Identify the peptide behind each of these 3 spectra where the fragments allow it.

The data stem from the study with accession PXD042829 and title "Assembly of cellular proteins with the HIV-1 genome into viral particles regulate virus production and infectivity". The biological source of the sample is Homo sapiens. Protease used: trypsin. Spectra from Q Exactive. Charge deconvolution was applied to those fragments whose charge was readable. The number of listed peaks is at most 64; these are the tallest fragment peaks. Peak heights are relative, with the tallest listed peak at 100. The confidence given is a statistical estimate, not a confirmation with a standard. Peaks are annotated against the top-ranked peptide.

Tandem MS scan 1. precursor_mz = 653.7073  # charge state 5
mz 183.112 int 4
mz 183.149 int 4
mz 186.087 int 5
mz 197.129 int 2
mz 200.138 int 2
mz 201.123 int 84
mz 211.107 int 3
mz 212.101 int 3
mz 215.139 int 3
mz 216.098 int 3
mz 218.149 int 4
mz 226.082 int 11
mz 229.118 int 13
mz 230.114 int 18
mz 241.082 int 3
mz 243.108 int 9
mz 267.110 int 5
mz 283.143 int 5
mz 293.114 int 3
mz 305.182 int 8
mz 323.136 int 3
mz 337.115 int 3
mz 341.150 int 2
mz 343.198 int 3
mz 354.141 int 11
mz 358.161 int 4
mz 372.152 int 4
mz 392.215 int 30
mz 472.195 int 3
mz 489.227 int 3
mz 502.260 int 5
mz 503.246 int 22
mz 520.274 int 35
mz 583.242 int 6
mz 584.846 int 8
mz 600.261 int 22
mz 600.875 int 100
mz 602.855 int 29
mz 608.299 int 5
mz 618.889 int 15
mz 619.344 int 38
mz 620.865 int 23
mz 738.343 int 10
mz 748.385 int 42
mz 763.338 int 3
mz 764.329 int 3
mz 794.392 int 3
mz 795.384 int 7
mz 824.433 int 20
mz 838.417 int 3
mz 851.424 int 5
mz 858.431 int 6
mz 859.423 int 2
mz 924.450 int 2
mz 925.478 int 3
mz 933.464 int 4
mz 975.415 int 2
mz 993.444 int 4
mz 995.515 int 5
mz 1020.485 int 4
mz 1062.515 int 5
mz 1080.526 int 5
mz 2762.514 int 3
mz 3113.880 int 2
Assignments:
218.149 y2
305.182 y3
392.215 y4
520.274 y5
619.344 y6
748.385 y7
933.464 y9
1020.485 y10
229.118 b2
358.161 b3
472.195 b4
600.261 b5
763.338 b6
200.138 y2-H2O
502.260 y5-H2O
503.246 y5-NH3
858.431 y8-H2O
859.423 y8-NH3
211.107 b2-H2O
583.242 b5-NH3
975.415 b8-H2O
201.123 a2
186.087 internal-GQ
197.129 internal-IT-H2O
212.101 internal-TQ-H2O
215.139 internal-IT
216.098 internal-QS
230.114 internal-TQ
243.108 internal-NQ
267.110 internal-EH
293.114 internal-YE
343.198 internal-TQI
354.141 internal-ENQ-H2O
372.152 internal-ENQ
ID: DIENQYETQITQIEHEVSSSGQEVQSSAK [highly likely, 90%]
Cleavages seen: 13 of 28; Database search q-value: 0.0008; Protein's organism: Homo sapiens

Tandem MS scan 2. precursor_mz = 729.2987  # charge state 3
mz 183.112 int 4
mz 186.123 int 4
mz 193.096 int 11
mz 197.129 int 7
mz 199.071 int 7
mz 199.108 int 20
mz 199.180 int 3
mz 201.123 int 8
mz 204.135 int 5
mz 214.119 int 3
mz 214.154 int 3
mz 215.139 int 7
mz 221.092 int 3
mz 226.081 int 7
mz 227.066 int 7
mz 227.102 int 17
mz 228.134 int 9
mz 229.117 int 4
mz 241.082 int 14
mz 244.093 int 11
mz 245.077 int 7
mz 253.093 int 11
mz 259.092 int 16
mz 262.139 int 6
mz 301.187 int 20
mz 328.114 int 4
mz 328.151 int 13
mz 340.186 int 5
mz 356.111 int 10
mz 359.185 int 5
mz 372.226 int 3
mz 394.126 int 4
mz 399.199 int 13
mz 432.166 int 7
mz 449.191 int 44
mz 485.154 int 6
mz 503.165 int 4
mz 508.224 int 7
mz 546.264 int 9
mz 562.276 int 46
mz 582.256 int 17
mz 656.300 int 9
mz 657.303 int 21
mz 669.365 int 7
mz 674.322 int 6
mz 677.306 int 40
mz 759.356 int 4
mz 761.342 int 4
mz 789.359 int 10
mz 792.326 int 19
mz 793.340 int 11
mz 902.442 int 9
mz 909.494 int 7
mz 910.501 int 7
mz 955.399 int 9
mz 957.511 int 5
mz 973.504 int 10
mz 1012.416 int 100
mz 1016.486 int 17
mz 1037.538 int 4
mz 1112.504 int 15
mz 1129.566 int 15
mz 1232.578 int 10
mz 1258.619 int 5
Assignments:
449.191 y4
562.276 y5
677.306 y6
792.326 y7
955.399 y8
1012.416 y9
245.077 b2
503.165 b4
432.166 y4-NH3
227.066 b2-H2O
356.111 b3-H2O
485.154 b4-H2O
228.134 internal-IGG
394.126 internal-YDD
ID: EDEEESLNEVGYDDIGGC(cam)R [highly likely, 90%]
Cleavages seen: 8 of 18; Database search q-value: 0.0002; Protein's organism: Homo sapiens

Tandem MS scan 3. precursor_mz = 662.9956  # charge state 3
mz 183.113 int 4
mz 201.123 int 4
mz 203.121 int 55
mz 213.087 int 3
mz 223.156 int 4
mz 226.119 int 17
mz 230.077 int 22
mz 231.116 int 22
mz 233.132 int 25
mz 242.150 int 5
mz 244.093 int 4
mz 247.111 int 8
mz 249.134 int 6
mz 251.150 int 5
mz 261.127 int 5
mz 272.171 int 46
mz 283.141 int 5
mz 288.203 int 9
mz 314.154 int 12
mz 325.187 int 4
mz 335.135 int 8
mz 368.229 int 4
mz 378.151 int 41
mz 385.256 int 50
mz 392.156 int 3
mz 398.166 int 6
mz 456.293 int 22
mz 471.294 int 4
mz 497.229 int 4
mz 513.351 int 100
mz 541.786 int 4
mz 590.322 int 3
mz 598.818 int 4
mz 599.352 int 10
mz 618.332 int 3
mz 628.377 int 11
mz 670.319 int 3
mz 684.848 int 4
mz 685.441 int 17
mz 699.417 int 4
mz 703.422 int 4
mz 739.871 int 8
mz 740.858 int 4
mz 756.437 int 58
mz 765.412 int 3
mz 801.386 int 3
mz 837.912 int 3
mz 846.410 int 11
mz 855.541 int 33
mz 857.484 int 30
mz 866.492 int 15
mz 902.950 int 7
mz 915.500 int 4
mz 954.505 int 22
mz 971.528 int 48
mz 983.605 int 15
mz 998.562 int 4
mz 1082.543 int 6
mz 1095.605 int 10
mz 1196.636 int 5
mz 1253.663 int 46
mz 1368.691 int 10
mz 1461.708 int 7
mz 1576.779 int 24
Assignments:
288.203 y2
385.256 y3
513.351 y4
628.377 y5
699.417 y6
756.437 y7
857.484 y8
971.528 y9
1196.636 y11
598.818 y11++
1253.663 y12
1368.691 y13
684.848 y13++
231.116 b2
378.151 b3
368.229 y3-NH3
954.505 y9-NH3
541.786 y10-NH3++
618.332 y12-H2O++
739.871 y14-H2O++
314.154 b3-CH4SO
670.319 b6-CH4SO
203.121 a2
226.119 internal-PQ
233.132 internal-M(ox)I-CO
242.150 internal-IQ
244.093 internal-QD
247.111 internal-VM(ox)
261.127 internal-M(ox)I
283.141 internal-GPQ
398.166 internal-QDGP
ID: MVM(ox)IQDGPQNTGADKPLR [more likely than not, 80%]; or M(ox)VMIQDGPQNTGADKPLR [less likely, 20%]
Too few site-determining ions to place the modification firmly.
Protein's organism: Homo sapiens